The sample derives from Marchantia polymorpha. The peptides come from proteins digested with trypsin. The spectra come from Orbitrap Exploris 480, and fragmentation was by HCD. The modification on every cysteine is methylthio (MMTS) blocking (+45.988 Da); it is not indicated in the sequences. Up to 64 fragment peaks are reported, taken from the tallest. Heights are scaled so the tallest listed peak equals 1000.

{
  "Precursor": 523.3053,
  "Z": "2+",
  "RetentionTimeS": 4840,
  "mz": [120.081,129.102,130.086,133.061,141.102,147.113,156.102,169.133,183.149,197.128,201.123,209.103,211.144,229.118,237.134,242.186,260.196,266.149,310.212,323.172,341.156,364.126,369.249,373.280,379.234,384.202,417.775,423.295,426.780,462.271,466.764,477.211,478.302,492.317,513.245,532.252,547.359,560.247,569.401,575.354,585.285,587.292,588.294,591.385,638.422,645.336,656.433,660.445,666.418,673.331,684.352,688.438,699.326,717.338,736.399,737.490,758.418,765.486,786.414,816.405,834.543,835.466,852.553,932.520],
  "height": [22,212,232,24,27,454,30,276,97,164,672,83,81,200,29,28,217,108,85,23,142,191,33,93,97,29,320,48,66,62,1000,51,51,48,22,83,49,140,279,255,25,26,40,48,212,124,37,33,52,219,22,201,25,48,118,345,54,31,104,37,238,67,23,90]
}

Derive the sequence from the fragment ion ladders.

Taking the precursor at m/z 523.3053 with its charge of 2+, we get a neutral mass of 1044.596 Da.

Reading from the C-terminal end, the y series starts at water plus a proton (19.018):
y1 147.113: +128.095 = K
y2 260.196: +113.083 = L/I
y3 373.280: +113.084 = L/I
y5 569.401: +196.121 = a gap that fits P + V (order open)
y6 736.399: +166.998 = S(+79.97)
y7 835.466: +99.067 = V
y8 932.520: +97.054 = P
Last y ion to whole peptide (MH+): 113.08 = L/I

b series, read from the N-terminus, beginning at a proton (1.007):
b2 211.144: +210.137 = a gap that fits L/I + P (order open)
b3 310.212: +99.068 = V
b4 477.211: +166.999 = S(+79.97)
b6 673.331: +196.120 = a gap that fits P + V (order open)
b7 786.414: +113.083 = L/I
MH+ - H2O - last b ion: 241.18 = a gap that fits K + L/I (order open)

Sequence with mass gaps: LPVS[+79.9663]<gap 196.120>LLK. Any L could be I.

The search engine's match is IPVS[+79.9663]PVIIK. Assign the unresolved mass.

196.120 = PV (calculated 196.121)
Calculated mass 1044.598 Da; observed 1044.596 Da.

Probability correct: 0.99
Peak annotations:
129.102 → y1-H2O
130.086 → y1-NH3
147.113 → y1
169.133 → int(PV-CO)
183.149 → a2
197.128 → int(PV)
211.144 → b2
242.186 → y2-H2O
260.196 → y2
310.212 → b3
364.126 → int(PVS[+79.9663])
369.249 → y7-H3PO4^2+
373.280 → y3
379.234 → b4-H3PO4
417.775 → y8-H3PO4^2+
423.295 → int(PVII)
466.764 → y8^2+
477.211 → b4
560.247 → int(PVS[+79.9663]PV)
569.401 → y5
575.354 → b6-H3PO4
638.422 → y6-H3PO4
645.336 → a6
673.331 → b6
688.438 → b7-H3PO4
736.399 → y6
737.490 → y7-H3PO4
758.418 → a7
786.414 → b7
834.543 → y8-H3PO4
835.466 → y7
932.520 → y8